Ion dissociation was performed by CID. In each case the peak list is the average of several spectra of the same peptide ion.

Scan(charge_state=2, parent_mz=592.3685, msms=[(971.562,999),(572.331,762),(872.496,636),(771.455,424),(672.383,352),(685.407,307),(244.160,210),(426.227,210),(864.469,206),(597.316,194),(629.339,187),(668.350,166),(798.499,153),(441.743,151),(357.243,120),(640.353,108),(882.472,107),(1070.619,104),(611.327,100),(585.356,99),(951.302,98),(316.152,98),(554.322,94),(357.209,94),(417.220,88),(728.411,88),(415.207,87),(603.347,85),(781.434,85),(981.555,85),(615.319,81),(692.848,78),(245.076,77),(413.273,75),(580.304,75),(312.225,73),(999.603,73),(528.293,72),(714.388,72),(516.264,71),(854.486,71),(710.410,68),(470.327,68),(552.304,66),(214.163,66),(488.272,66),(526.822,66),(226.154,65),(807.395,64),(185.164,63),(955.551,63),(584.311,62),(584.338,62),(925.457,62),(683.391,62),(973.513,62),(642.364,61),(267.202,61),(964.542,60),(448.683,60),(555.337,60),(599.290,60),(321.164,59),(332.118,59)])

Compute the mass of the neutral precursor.
1182.722 Da, from (m/z − 1.00728) × 2.

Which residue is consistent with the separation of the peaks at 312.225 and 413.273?
The step is 101.048; threonine (T) has residue mass 101.048 and matches it.

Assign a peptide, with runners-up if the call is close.
- LVVTVSDLLPK [0.99]

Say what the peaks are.
y(2) 244.16; y(3) 357.24; y(4) 470.33; y(5) 585.36; y(6) 672.38; y(7) 771.46; y(8) 872.50; y(9) 971.56; y(10) 1070.62; b(3) 312.23; b(4) 413.27; b(7) 714.39; y(2)-H2O 226.15; y(8)-H2O 854.49; y(10)-H2O(2+) 526.82; a(2) 185.16; internal VSDL 415.21

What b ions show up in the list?
b3, b4 and b7.

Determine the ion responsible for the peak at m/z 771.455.
m/z 771.455 is labelled y(7), which refers to the last 7 residues (VSDLLPK), charge 1+.

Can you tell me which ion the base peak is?
That peak, m/z 971.562, is y(9): the last 9 residues (VTVSDLLPK), charge 1+.

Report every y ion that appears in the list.
y2, y3, y4, y5, y6, y7, y8, y9 and y10.